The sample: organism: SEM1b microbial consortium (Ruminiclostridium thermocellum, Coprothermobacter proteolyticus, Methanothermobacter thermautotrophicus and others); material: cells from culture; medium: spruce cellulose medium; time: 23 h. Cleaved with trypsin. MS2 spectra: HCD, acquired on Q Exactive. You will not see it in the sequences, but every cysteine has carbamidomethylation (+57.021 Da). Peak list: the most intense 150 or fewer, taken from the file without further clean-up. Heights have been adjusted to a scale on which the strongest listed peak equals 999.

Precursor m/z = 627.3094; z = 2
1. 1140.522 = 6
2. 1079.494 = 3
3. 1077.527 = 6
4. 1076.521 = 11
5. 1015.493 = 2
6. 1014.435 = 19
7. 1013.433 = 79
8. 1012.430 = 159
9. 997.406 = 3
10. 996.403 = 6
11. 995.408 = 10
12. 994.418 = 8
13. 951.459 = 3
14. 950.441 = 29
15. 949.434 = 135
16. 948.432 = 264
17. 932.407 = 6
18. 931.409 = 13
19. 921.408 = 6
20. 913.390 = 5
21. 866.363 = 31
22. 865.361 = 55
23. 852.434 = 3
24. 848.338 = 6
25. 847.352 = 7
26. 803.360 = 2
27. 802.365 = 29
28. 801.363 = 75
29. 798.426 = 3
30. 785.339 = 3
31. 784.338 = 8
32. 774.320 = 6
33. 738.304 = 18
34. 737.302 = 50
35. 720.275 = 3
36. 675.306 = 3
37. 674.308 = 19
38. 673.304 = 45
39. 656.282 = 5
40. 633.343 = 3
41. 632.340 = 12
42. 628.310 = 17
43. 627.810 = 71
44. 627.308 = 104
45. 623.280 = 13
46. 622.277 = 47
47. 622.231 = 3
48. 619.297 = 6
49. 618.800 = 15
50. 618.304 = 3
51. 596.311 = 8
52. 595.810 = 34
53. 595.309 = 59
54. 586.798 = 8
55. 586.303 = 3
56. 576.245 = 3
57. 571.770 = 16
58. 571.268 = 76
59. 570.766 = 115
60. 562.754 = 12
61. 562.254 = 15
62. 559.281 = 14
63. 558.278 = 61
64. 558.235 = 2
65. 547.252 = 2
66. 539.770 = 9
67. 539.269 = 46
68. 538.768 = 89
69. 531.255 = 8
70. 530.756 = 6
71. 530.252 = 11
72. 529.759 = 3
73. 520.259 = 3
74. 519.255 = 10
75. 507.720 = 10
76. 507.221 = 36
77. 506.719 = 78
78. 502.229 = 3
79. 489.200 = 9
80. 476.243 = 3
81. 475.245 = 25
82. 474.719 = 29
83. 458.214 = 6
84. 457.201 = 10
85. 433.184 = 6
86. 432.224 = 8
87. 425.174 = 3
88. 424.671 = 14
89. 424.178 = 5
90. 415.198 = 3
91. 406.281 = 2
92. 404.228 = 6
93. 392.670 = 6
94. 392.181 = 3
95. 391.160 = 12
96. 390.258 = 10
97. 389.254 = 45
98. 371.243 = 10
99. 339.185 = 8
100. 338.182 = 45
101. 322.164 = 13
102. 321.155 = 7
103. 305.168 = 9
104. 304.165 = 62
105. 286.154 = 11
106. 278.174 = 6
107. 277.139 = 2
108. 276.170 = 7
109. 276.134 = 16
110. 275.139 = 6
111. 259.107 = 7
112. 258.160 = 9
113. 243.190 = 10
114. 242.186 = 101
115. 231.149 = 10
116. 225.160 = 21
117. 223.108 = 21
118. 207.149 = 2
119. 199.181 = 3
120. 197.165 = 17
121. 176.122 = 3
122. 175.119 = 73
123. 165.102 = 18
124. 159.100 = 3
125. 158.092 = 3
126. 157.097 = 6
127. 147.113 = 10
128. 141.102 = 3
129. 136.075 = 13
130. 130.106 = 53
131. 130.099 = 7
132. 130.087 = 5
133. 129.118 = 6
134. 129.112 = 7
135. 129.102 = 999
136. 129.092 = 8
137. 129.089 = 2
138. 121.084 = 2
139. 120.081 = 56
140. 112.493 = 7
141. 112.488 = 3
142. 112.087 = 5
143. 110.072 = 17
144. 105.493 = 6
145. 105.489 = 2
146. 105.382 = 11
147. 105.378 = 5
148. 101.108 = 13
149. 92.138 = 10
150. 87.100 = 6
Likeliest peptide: IKFQDM(ox)HYR
Assignment confidence: near certain, 99%
Close rivals: none
Theoretical neutral mass: 1252.6023 Da | Share of listed intensity explained: 63% | Source protein: Phosphoribosylamine--glycine ligase (purD, A3DEU8) | Position in protein: 405-413 | Observed mass: 1252.604 Da | Order not fixed by the main ion series: none
Fragment matches: imm K (101.108); imm H (110.072); imm R-17 (112.087); imm F (120.081); imm F M+1 (121.084); imm R (129.112); imm Y (136.075); y1-17 (158.092); y1 (175.119); y1 M+1 (176.122); b2-17 (225.160); b2 (242.186); b2 M+1 (243.190); y2-17 (321.155); y2 (338.182); y2 M+1 (339.185); b3-18 (371.243); b3 (389.254); b3 M+1 (390.258); int FQD (391.160); int KFQ (404.228); y6-18(2+) (424.178); y6-17(2+) (424.671); y6-17(2+) M+1 (425.174); y6(2+) (433.184); y3-17 (458.214); y7-64(2+) (474.719); y3 (475.245); y3 M+1 (476.243); y7(2+) (506.719); y7(2+) M+1 (507.221); y7(2+) M+2 (507.720); int KFQD (519.255); int KFQD M+1 (520.259); y8-64(2+) (538.768); y8-64(2+) M+1 (539.269); y8-64(2+) M+2 (539.770); y4-64 (558.278); y4-64 M+1 (559.281); y8-17(2+) (562.254); y8-17(2+) M+1 (562.754); y8(2+) (570.766); y8(2+) M+1 (571.268); y8(2+) M+2 (571.770); p-64(2+) (595.309); p-64(2+) M+1 (595.810); p-64(2+) M+2 (596.311); p-18(2+) (618.304); p-17(2+) (618.800); p-17(2+) M+1 (619.297); y4 (622.277); y4 M+1 (623.280); p(2+) (627.308); p(2+) M+1 (627.810); p(2+) M+2 (628.310); b5 (632.340); b5 M+1 (633.343); y5-64 (673.304); y5-64 M+1 (674.308); y5-64 M+2 (675.306); y5-17 (720.275); y5 (737.302); y5 M+1 (738.304); y6-64 (801.363); y6-64 M+1 (802.365); y6-18 (847.352); y6-17 (848.338); b7-64 (852.434); y6 (865.361); y6 M+1 (866.363); y7-64 (948.432); y7-64 M+1 (949.434); y7-64 M+2 (950.441); y7-18 (994.418); y7-17 (995.408); y7 (1012.430); y7 M+1 (1013.433); y7 M+2 (1014.435); b8-64 (1015.493); y8-64 (1076.521); y8-64 M+1 (1077.527); b8 (1079.494); y8 (1140.522)